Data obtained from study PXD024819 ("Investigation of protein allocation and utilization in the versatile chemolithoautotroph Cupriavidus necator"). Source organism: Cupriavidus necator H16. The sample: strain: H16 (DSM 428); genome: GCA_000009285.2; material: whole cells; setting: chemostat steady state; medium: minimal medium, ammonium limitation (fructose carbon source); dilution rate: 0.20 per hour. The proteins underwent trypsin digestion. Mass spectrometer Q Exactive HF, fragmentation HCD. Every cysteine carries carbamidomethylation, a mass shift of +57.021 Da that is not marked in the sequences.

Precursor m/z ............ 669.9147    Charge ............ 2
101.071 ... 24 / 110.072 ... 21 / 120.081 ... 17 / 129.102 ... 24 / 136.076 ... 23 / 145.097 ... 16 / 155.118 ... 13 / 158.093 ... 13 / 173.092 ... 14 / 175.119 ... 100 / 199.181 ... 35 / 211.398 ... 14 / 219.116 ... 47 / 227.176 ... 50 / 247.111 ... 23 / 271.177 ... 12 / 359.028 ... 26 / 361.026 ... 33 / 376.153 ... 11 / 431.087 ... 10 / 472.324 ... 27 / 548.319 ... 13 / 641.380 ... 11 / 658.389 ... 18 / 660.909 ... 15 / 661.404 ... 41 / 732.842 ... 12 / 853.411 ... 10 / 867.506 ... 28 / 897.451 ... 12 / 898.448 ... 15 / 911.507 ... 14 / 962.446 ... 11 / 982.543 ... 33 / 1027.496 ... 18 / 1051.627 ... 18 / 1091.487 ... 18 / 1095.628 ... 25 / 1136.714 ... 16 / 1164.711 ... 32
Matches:
1. ILIANRGEIALR (0.85)
Mods: none | Molecular formula: C59H107N19O16 | Theoretical neutral mass: 1337.8143 Da | Measured neutral mass: 1337.815 Da
Peak labels:
101.071 ... 24 unassigned / 110.072 ... 21 unassigned / 120.081 ... 17 unassigned / 129.102 ... 24 unassigned / 136.076 ... 23 unassigned / 145.097 ... 16 unassigned / 155.118 ... 13 unassigned / 158.093 ... 13 y1-NH3 / 173.092 ... 14 unassigned / 175.119 ... 100 y1 / 199.181 ... 35 a2 / 211.398 ... 14 unassigned / 219.116 ... 47 unassigned / 227.176 ... 50 b2 / 247.111 ... 23 unassigned / 271.177 ... 12 y2-NH3 / 359.028 ... 26 unassigned / 361.026 ... 33 unassigned / 376.153 ... 11 unassigned / 431.087 ... 10 unassigned / 472.324 ... 27 y4 / 548.319 ... 13 y10-NH3²⁺ / 641.380 ... 11 unassigned / 658.389 ... 18 y6 / 660.909 ... 15 precursor-H2O²⁺ / 661.404 ... 41 precursor-NH3²⁺ / 732.842 ... 12 unassigned / 853.411 ... 10 unassigned / 867.506 ... 28 b8 / 897.451 ... 12 unassigned / 898.448 ... 15 unassigned / 911.507 ... 14 y8-NH3 / 962.446 ... 11 unassigned / 982.543 ... 33 y9-NH3 / 1027.496 ... 18 unassigned / 1051.627 ... 18 b10 / 1091.487 ... 18 unassigned / 1095.628 ... 25 y10-NH3 / 1136.714 ... 16 a11 / 1164.711 ... 32 b11